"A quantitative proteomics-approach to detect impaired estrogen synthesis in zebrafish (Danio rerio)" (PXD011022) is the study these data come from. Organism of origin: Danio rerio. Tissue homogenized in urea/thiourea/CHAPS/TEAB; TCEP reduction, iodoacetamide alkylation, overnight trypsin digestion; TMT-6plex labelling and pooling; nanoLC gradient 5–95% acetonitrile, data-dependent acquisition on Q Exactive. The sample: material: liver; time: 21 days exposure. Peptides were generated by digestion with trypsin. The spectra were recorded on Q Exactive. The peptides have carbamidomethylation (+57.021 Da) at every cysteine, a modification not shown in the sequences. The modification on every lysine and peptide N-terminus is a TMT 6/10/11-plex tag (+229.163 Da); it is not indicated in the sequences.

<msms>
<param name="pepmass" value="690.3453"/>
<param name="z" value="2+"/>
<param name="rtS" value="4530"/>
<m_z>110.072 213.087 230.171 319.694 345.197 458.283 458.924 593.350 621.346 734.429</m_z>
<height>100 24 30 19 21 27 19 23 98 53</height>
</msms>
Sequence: DLYLHPDMF
Conf.: 98%
Mods: only the fixed ones | Monoisotopic mass: 1378.6794 Da | Matched intensity: 91% | Bonds covered: 4 of 8 | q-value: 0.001 | Source protein: Long-chain-fatty-acid--CoA ligase 5 isoform X1 (acsl5, A0AC58GVC4) | Organism: Danio rerio | Measured neutral mass: 1378.676 Da
Ions assigned:
b1	345.197
b2	458.283
b3	621.346
b4	734.429
a3	593.350
int PD	213.087
imm(H)	110.072
tag ion	230.171